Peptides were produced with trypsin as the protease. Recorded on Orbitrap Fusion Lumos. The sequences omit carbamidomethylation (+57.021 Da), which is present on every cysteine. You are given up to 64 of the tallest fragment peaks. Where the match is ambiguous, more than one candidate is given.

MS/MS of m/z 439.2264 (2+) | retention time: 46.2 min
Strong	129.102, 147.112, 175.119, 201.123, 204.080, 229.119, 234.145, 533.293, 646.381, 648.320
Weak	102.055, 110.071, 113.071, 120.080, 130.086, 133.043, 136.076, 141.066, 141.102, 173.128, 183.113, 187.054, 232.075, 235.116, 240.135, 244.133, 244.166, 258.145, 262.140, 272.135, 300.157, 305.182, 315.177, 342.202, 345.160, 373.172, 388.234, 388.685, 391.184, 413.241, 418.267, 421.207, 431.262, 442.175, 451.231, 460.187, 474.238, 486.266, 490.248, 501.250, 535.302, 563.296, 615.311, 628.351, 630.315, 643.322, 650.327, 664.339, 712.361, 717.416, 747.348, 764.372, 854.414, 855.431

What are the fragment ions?
147.112 (y1) | 234.145 (y2) | 305.182 (y3) | 418.267 (y4) | 533.293 (y5) | 646.381 (y6) | 717.416 (y7) | 232.075 (b2) | 345.160 (b3) | 460.187 (b4) | 129.102 (y1-H2O) | 130.086 (y1-NH3) | 201.123 (y4-NH3^2+) | 258.145 (y5-H2O^2+) | 315.177 (y6-NH3^2+) | 442.175 (b4-H2O) | 133.043 (a1) | 204.080 (a2) | 229.119 (internal LD) | 300.157 (internal ALD) | 342.202 (internal LDI) | 413.241 (internal ALDI)

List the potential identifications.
{"CALDIASK": "99%"}

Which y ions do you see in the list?
y1, y2, y3, y4, y5, y6 and y7.

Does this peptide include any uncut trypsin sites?
Missed cleavages: none.

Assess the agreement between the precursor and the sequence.
The calculated value is m/z 439.2260, and the resulting error is +0.8 ppm.

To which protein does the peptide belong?
Pyruvate kinase (g.17756, A0A1B6F736, Cuerna arida), residues 93 to 100; number of other genes with the same peptide: 4.